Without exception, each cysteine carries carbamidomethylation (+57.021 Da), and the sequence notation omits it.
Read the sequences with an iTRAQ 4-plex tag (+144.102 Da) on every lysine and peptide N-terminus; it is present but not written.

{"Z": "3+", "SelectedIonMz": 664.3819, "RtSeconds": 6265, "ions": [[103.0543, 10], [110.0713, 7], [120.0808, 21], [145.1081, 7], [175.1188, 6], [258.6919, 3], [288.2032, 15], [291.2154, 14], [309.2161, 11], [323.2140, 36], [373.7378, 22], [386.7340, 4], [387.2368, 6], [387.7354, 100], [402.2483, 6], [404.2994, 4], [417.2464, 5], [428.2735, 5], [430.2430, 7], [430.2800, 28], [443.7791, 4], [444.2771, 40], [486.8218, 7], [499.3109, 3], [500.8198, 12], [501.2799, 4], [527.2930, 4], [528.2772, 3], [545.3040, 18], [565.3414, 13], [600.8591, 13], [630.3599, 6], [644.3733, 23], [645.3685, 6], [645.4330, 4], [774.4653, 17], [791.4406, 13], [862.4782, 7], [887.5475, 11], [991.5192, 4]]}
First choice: VKEEIIEAFVQELR
P(correct): 0.99
Also possible: nothing close
Mods: only the fixed ones
Calculated mass: 1990.1343 Da
Precursor mass error: -5.2 ppm
Intensity explained: 71%
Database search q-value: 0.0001
Protein match: Vasodilator-stimulated phosphoprotein (VASP, P50552)
Species: Homo sapiens
Stretches of unproven order: V1-K2
Marked peaks: 120.0808 = immonium F, 145.1081 = tag ion, 175.1188 = y1+, 258.6919 = b2++, 288.2032 = y2+, 323.2140 = b3++, 387.7354 = b4++, 402.2483 = internal KE, 417.2464 = y3+, 444.2771 = b5++, 500.8198 = b6++, 527.2930 = y4-H2O+, 528.2772 = y4-NH3+, 545.3040 = y4+, 565.3414 = b7++, 600.8591 = b8++, 644.3733 = y5+, 774.4653 = b4+, 791.4406 = y6+, 862.4782 = y7+, 887.5475 = b5+, 991.5192 = y8+

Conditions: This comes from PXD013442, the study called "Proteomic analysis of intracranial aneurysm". The origin of the sample is Homo sapiens. The digesting enzyme was trypsin. The instrument in this experiment was LTQ Orbitrap; ions were fragmented by HCD.